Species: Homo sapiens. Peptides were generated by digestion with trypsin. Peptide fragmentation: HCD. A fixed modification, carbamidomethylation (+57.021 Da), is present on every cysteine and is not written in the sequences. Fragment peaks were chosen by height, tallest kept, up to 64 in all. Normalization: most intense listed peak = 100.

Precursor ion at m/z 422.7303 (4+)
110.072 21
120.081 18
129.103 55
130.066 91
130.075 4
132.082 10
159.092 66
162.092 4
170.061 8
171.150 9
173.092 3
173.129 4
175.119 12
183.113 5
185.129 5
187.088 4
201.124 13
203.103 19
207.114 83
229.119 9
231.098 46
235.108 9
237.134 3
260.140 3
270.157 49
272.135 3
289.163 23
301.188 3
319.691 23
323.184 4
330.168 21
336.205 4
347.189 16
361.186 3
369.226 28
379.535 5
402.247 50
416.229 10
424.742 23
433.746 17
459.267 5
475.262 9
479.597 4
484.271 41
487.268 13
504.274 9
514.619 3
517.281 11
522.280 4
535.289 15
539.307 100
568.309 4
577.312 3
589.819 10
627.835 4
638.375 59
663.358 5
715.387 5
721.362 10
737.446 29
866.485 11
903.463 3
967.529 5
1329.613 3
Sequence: SFKATWTEVVHINR
Reliability: 99%
Intensity explained: 77% | Cleavages seen: 12 of 13 | Source protein: Dual specificity calcium/calmodulin-dependent 3',5'-cyclic nucleotide phosphodiesterase 1C (PDE1C, Q14123) | Protein positions: 505-518 | Neutral mass: 1686.892 Da
Ion assignments:
  539.31 y4
  207.11 a2
  159.09 immonium W
  638.38 y5
  402.25 y3
  270.16 y4++
  231.10 int. TE
  484.27 y8++
  737.45 y6
  369.23 y6++
  319.69 y5++
  289.16 y2
  424.74 y7-H2O++
  330.17 int. TEV
  110.07 immonium H
  203.10 int. TE-CO
  120.08 immonium F
  433.75 y7++
  535.29 b5
  487.27 int. KATW
  201.12 int. EV-CO
  175.12 y1
  517.28 b5-H2O
  866.49 y7
  416.23 b4-H2O
  721.36 b6
  475.26 y8-H2O++
  235.11 b2
  229.12 int. EV
  967.53 y8
  663.36 y11++
  522.28 y4-NH3
  627.84 y10++
  568.31 y9-H2O++
  323.18 y8+++
  336.21 int. VVH
  301.19 int. KAT
  272.14 y2-NH3
  173.09 int. AT
  361.19 b6++
  577.31 y9++
  237.13 int. VH